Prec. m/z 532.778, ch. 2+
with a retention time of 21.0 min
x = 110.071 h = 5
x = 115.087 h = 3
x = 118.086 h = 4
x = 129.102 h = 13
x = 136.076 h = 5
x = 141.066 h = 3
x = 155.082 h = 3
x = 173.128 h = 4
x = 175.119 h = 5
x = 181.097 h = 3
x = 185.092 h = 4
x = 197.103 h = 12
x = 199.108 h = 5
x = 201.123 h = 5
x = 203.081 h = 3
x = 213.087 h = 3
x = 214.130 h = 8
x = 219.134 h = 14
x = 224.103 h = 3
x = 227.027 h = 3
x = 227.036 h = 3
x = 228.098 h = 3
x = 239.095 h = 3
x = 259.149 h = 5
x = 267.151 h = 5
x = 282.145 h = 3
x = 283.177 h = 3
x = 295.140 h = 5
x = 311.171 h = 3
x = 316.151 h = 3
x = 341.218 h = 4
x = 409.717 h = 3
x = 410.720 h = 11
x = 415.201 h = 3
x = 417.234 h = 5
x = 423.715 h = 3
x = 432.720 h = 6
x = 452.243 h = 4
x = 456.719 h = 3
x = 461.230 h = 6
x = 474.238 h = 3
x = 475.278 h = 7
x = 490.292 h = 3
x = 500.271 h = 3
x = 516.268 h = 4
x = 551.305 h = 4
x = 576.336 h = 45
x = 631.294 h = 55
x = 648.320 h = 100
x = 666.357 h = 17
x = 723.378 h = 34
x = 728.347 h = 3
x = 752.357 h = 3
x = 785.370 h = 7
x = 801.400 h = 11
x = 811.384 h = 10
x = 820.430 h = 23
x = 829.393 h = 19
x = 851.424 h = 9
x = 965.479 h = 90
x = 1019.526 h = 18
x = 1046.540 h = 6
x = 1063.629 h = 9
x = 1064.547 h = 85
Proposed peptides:
1. GRYRDPTTV 98%
PTMs: none | Explained intensity: 45% | Backbone bonds with an ion: 5 of 8 | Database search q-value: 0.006 | Protein: Serine/threonine-protein phosphatase 2A 55 kDa regulatory subunit B alpha isoform (PPP2R2A, P63151) | Residues: 141-149 | Species: Homo sapiens | Order not fixed by the main ion series: G1-R2, Y3-R4, P6-T7
Peak annotations:
648.320,b5
1064.547,p
631.294,b5-NH3
829.393,b7-NH3
219.134,y2
197.103,b2-NH3
851.424,y7
214.130,b2
417.234,y4
201.123,y2-H2O
267.151,b4^2
136.076,imm Y
516.268,b4-NH3
118.086,y1
474.238,b8^2
415.201,b7-NH3^2
728.347,b6-NH3
423.715,b7^2
316.151,b5-NH3^2

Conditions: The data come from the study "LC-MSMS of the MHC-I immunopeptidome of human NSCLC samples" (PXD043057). Sample source (organism): Homo sapiens. Recorded for this sample: material: lung tumor tissue; clinical group: non-small cell lung carcinoma; extract: MHC class I immunoprecipitation (W6/32), eluted peptides. The samples were not digested with a protease. Which instrument? orbitrap.